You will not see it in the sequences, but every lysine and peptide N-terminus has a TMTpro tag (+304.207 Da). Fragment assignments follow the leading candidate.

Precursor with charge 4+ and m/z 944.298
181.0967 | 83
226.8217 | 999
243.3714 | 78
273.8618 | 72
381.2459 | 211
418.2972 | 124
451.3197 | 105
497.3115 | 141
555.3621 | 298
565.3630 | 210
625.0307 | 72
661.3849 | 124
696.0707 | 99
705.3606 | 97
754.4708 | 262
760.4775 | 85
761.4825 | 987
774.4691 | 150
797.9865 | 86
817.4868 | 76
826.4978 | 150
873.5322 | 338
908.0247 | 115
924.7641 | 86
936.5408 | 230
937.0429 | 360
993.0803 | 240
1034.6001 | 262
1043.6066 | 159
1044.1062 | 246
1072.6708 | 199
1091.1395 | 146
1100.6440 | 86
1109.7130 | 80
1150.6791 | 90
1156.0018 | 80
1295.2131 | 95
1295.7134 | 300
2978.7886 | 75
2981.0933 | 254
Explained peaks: {"381.2459": "y4(2+)", "418.2972": "b1", "451.3197": "y1", "555.3621": "b5(2+)", "565.3630": "y2", "754.4708": "b9(2+)", "761.4825": "y4", "797.9865": "b10(2+)", "817.4868": "b11-H2O(2+)", "826.4978": "b11(2+)", "908.0247": "b12(2+)", "936.5408": "b13(2+)", "937.0429": "b13(2+) isotope", "993.0803": "b14(2+)", "1034.6001": "b15-H2O(2+)", "1043.6066": "b15(2+)", "1044.1062": "b15(2+) isotope", "1072.6708": "y7", "1091.1395": "b16-H2O(2+)", "1109.7130": "b5", "1150.6791": "b17(2+)", "1295.2131": "b20(2+)"}
First choice: ITTGKPTTVSGYGITITSSDLPTIPVNK [99%]
PTMs: only the fixed ones
Chemical formula: C151[13C]21H288N34[15N]6O52
Share of listed intensity explained: 59%
Cleavages seen: 15 of 27
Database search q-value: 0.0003
Protein match: Peptidase S74 domain-containing protein (Bd2088, Q6MLC4)
Measured neutral mass: 3773.163 Da

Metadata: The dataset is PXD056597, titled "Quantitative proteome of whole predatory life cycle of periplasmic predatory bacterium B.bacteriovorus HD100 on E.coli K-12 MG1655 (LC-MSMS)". The sample was sourced from Bdellovibrio bacteriovorus HD100. Sample conditions: strain: HD100 and K-12 MG1655; material: cell pellet; genotype: wild type; medium: Ca/HEPES buffer. Digest: trypsin. These spectra were measured on Orbitrap Fusion Lumos.